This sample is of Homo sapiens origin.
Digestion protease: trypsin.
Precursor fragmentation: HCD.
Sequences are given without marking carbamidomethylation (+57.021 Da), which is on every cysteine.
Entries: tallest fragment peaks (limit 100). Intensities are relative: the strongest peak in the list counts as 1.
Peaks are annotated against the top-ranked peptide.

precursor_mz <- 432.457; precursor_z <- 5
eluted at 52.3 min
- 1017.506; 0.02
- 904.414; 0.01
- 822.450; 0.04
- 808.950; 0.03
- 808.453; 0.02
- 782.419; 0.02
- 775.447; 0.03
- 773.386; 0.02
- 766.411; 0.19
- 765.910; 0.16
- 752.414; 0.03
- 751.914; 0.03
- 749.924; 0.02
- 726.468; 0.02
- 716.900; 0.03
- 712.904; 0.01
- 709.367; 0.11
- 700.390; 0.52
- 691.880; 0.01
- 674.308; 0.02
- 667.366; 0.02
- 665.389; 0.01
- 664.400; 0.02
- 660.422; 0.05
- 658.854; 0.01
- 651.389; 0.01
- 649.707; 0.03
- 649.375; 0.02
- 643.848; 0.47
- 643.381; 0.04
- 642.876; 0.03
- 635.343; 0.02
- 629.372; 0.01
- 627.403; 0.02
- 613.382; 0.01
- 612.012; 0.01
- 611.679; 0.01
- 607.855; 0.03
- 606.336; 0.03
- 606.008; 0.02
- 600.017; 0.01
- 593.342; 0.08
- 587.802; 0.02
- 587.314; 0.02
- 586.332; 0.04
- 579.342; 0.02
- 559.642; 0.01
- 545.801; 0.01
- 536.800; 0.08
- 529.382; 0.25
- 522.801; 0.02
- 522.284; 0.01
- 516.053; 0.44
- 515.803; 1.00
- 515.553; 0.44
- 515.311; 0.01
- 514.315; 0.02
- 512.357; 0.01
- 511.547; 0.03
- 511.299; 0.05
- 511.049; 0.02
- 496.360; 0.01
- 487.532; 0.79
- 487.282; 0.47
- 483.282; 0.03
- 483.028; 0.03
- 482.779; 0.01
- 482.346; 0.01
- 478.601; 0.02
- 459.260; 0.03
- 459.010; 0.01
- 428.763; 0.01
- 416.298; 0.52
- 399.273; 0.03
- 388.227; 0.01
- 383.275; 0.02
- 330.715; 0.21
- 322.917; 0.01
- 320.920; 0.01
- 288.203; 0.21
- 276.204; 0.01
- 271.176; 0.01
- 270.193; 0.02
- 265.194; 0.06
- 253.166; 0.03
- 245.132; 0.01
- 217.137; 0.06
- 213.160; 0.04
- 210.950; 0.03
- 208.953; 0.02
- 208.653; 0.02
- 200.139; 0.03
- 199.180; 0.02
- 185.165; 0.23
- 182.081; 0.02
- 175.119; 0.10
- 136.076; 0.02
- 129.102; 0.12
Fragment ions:
y1 +R	175.119
y2 +I	288.203
y3 +K	416.298
y3++	208.653
y4 +L	529.382
y4++	265.194
y5 +M	660.422
y5++	330.715
y6 +D	775.447
y6++	388.227
y9++ +SEV	545.801
y11++ +SR	667.366
y12++ +V	716.900
y13++ +M	782.419
y14+++ +I	559.642
y15+++ +R	611.679
y16+++ +I	649.375
b2 +VL	213.160
b4 +IR	482.346
b6 +IM	726.468
b11++	642.876
b13++ +VD	749.924
y2-H2O	270.193
y2-NH3	271.176
y3-NH3	399.273
y3-NH3++	200.139
y4-NH3	512.357
y9-H2O++	536.800
y11-NH3++	658.854
a2	185.165
int(LIR)	383.275
int(LIRI)	496.360
int(IRIM)	514.315
y15+++ 13C	612.012
b11++ 13C	643.381
y16+++ 13C	649.707
Peptide call: VLIRIMVSRSEVDMLKIR
Chance of being right: 0.99
Modified residues: none; Share of listed intensity explained: 28%; Residues the ladder does not order: V1-L2, S8-R9, S10-E11